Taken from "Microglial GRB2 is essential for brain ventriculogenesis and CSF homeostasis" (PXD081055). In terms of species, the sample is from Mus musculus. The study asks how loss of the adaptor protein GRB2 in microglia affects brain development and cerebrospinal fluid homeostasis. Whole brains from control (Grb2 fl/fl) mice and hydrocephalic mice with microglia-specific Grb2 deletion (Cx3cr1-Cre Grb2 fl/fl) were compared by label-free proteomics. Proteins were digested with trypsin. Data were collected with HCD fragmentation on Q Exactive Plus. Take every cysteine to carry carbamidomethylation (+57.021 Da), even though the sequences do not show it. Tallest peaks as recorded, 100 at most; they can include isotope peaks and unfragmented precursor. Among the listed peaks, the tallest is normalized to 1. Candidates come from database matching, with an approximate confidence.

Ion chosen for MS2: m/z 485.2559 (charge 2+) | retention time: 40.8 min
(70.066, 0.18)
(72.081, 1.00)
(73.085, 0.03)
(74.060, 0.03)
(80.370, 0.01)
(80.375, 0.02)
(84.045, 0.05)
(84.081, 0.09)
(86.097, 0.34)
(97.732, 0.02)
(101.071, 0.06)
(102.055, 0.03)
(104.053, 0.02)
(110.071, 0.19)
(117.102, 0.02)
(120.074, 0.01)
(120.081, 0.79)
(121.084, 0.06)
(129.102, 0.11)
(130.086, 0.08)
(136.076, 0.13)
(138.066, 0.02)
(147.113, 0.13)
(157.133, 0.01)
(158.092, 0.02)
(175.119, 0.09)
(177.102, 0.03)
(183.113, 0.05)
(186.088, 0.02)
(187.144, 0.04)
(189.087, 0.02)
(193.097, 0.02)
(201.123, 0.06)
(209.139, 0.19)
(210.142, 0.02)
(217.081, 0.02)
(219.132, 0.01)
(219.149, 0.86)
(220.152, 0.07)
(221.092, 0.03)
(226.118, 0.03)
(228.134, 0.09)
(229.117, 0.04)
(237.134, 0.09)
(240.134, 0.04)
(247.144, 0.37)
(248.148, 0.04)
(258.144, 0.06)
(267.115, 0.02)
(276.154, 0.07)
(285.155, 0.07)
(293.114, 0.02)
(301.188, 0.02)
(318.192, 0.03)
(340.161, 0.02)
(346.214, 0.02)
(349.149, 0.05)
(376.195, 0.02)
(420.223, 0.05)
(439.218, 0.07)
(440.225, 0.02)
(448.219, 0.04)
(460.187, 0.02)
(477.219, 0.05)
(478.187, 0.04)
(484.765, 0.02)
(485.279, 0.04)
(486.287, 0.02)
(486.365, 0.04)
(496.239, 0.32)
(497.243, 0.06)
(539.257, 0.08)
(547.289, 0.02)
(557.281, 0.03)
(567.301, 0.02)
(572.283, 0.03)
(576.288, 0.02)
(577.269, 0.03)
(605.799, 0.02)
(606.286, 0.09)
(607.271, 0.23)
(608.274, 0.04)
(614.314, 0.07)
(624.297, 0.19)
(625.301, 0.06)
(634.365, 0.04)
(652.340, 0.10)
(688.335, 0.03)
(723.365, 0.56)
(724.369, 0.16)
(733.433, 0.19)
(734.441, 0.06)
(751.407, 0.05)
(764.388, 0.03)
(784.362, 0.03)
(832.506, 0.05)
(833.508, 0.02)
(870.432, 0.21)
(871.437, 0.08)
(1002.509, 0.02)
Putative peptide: VFVQGYEK (firm, 99%)
Modifications: none
Share of listed intensity explained: 69%
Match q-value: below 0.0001
Protein: Tyrosine--tRNA ligase, cytoplasmic (Yars1, Q91WQ3)
Location: 467-474
Protein's organism: Mus musculus
Precursor neutral mass: 968.497 Da
Order taken from the database: none
Interpreted peaks: 72.081: immonium V, 73.085: immonium V isotope, 84.045: immonium E-H2O, 84.081: immonium K-NH3, 101.071: immonium Q, 102.055: immonium E, 120.081: immonium F, 121.084: immonium F isotope, 129.102: y1-H2O, 130.086: y1-NH3, 136.076: immonium Y, 147.113: y1, 158.092: internal QG-CO, 186.088: internal QG, 193.097: internal GY-CO, 219.149: a2, 220.152: a2 isotope, 221.092: internal GY, 228.134: internal VQ, 247.144: b2, 248.148: b2 isotope, 258.144: y2-H2O, 276.154: y2, 285.155: internal VQG, 293.114: internal YE, 346.214: b3, 349.149: internal QGY, 439.218: y3, 440.225: y3 isotope, 448.219: internal VQGY, 496.239: y4, 497.243: y4 isotope, 606.286: y5-H2O, 607.271: y5-NH3, 608.274: y5-NH3 isotope, 624.297: y5, 625.301: y5 isotope, 723.365: y6, 724.369: y6 isotope, 870.432: y7, 871.437: y7 isotope
Probable co-eluting peptide: LDPQNHVLYSNR (3+, m/z 485.92): 175.119: y1, 229.117: b2, 376.195: y3, 539.257: y4, 652.340: y5, 751.407: y6, 1002.509: y8